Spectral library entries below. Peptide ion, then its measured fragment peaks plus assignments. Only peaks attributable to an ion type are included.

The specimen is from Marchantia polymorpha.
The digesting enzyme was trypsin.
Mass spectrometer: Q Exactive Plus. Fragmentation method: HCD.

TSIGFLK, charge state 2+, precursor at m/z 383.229
-----
120.08(339) F immonium;
129.10(380) y1-18;
130.09(226) y1-17;
143.12(57) internal IG-28;
147.11(423) y1;
161.09(883) a2;
171.08(82) b2-18;
171.11(65) internal IG;
173.13(785) internal SI-28;
177.10(107) internal GF-28;
183.11(37) internal SI-18;
189.09(523) b2;
201.12(107) internal SI;
205.10(188) internal GF;
242.19(61) y2-18;
258.14(71) internal SIG;
260.20(583) y2;
284.16(78) b3-18;
289.19(52) y5^2+;
318.18(384) internal IGF;
405.21(73) internal SIGF;
407.26(128) y3;
431.27(38) internal IGFL;
464.29(1000) y4;
577.37(897) y5;
646.39(49) y6-18;
664.40(583) y6
-----
P(correct): 98%

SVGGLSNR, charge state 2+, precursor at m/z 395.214
-----
112.09(22) R-17 immonium;
158.09(25) y1-17;
159.11(1000) a2;
175.12(110) y1;
183.11(19) internal LS-18;
187.11(193) b2;
201.12(20) internal LS;
258.14(16) internal GLS;
272.14(54) y2-17;
289.16(77) y2;
359.16(16) y3-17;
376.19(65) y3;
489.28(25) y4;
546.30(66) y5;
586.29(41) y6-17;
603.32(950) y6
-----
P(correct): 99%

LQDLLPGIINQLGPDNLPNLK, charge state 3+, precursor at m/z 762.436
-----
101.07(100) Q immonium;
147.11(101) y1;
155.08(99) internal PG;
212.10(64) internal PN;
225.12(73) b2-17;
227.17(57) internal LL;
228.13(83) internal IN;
229.12(149) internal DL;
242.15(290) b2;
243.11(197) internal NQ;
244.09(88) internal QD;
260.19(52) y2;
268.16(179) internal LPG;
325.19(80) internal NLP;
339.16(52) b3-18;
342.20(227) internal DLL;
356.19(155) internal INQ;
357.17(498) b3;
381.25(124) internal LLPG;
442.26(122) a4;
453.23(77) b4-17;
455.75(237) y8^2+;
470.26(400) b4;
471.29(831) y4;
484.26(106) y9^2+;
495.29(136) internal PGIIN;
555.35(168) a5;
583.34(227) b5;
584.37(96) y5;
623.35(295) internal PGIINQ;
698.41(127) y6;
719.41(95) b7-18;
737.42(173) b7;
813.44(59) y7;
843.46(85) y16-17^2+;
850.50(212) b8;
851.97(253) y16^2+;
910.49(410) y8;
950.48(56) y9-17;
963.58(65) b9;
967.51(1000) y9;
1080.60(261) y10;
1205.68(62) b11;
1322.71(93) y12
-----
P(correct): 99%

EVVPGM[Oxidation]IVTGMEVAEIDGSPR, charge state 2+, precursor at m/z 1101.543
-----
155.08(36) internal PG;
175.12(38) y1;
201.12(89) a2;
229.12(203) b2;
242.11(45) internal GSP;
272.17(73) y2;
302.12(267) internal PGM[Oxidation];
328.19(38) b3;
401.18(29) internal VPGM[Oxidation];
415.20(245) internal PGM[Oxidation]I;
416.22(173) y4;
514.27(206) internal PGM[Oxidation]IV;
531.25(77) y5;
615.32(64) internal PGM[Oxidation]IVT;
644.33(70) y6;
742.37(39) b7;
773.38(62) y7;
844.41(130) y8;
905.95(321) y18-64^2+;
928.94(66) y18-18^2+;
937.95(1000) y18^2+;
943.48(97) y9;
987.48(157) y19^2+;
1069.53(28) prec-64^2+;
1072.51(125) y10;
1203.56(85) y11;
1260.58(270) y12;
1361.63(477) y13;
1460.70(276) y14;
1573.78(85) y15;
1874.89(97) y18
-----
P(correct): 99%

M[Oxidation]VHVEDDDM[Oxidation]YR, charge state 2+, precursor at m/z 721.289
-----
104.05(345) M immonium;
110.07(1000) H immonium;
136.08(200) Y immonium;
175.12(386) y1;
219.12(214) a2;
320.17(204) y2-18;
384.17(428) b3;
485.22(121) y3;
598.24(887) y9^2+;
600.25(142) y4;
689.29(919) prec-64^2+;
715.28(143) y5;
830.30(205) y6;
895.34(411) y7-64;
959.34(686) y7;
994.40(342) y8-64;
1131.47(174) y9-64
-----
P(correct): 95%